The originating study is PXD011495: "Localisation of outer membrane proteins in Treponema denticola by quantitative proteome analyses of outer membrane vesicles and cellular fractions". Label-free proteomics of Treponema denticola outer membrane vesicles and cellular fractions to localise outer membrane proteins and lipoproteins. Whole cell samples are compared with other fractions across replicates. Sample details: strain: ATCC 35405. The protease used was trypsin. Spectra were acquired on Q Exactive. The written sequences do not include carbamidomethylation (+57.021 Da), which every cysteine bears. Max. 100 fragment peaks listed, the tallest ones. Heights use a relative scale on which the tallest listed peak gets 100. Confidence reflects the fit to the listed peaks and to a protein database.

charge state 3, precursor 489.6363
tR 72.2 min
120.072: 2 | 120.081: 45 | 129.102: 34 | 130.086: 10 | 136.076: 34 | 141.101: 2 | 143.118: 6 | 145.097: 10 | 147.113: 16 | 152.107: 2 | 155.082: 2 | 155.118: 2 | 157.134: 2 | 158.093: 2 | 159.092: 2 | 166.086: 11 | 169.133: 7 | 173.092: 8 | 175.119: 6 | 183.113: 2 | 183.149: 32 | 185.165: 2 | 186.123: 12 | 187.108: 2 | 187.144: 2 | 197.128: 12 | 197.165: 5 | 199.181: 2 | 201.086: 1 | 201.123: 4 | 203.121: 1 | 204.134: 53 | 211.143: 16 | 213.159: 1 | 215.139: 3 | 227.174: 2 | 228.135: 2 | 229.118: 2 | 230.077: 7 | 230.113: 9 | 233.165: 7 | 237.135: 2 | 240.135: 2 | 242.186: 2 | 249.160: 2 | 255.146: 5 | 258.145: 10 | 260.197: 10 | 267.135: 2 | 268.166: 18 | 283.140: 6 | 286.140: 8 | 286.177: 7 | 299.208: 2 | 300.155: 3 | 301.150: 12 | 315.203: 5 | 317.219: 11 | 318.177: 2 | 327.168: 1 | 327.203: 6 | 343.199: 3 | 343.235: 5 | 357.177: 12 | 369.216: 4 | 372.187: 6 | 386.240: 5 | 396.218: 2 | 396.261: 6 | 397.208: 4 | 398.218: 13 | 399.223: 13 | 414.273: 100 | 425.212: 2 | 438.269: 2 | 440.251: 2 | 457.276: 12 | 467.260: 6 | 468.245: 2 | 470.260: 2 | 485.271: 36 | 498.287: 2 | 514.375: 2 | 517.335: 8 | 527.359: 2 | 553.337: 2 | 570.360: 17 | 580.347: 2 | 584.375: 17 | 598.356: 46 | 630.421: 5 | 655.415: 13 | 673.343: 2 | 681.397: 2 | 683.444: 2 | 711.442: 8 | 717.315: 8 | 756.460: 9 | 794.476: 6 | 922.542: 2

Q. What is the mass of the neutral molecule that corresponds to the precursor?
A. From (m/z − 1.00728) × 3 we get 1465.887 Da.

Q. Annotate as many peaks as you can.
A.
m/z 147.113: y1
m/z 204.134: y2
m/z 317.219: y3
m/z 414.273: y4
m/z 527.359: y5
m/z 584.375: y6
m/z 655.415: y7
m/z 756.460: y8
m/z 186.123: b2
m/z 301.150: b3
m/z 485.271: b5
m/z 598.356: b6
m/z 711.442: b7
m/z 129.102: y1-H2O
m/z 130.086: y1-NH3
m/z 187.108: y2-NH3
m/z 299.208: y3-H2O
m/z 396.261: y4-H2O
m/z 283.140: b3-H2O
m/z 397.208: b4-NH3
m/z 467.260: b5-H2O
m/z 468.245: b5-NH3
m/z 580.347: b6-H2O
m/z 794.476: b8-H2O
m/z 922.542: b10-H2O
m/z 457.276: a5
m/z 570.360: a6
m/z 683.444: a7
m/z 145.097: internal-TA-CO
m/z 155.082: internal-TA-H2O
m/z 173.092: internal-TA
m/z 183.149: internal-IP-CO
m/z 187.144: internal-LT-CO
m/z 197.128: internal-LT-H2O
m/z 199.181: internal-IL-CO
m/z 201.123: internal-DI-CO
m/z 211.143: internal-IP
m/z 215.139: internal-LT
m/z 227.174: internal-IL
m/z 229.118: internal-DI
m/z 230.113: internal-TAG
m/z 268.166: internal-GIP
m/z 286.140: internal-GDI
m/z 286.177: internal-LTA
m/z 300.155: internal-DIA
m/z 343.199: internal-LTAG
m/z 357.177: internal-GDIA

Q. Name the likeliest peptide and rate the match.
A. KGDIAILTAGIPIGK [99%]

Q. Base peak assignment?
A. That's y4 at m/z 414.273, in other words the last 4 residues (PIGK), charge 1+.

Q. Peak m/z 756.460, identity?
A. The peak at m/z 756.460 is y8: the last 8 residues (TAGIPIGK), charge 1+.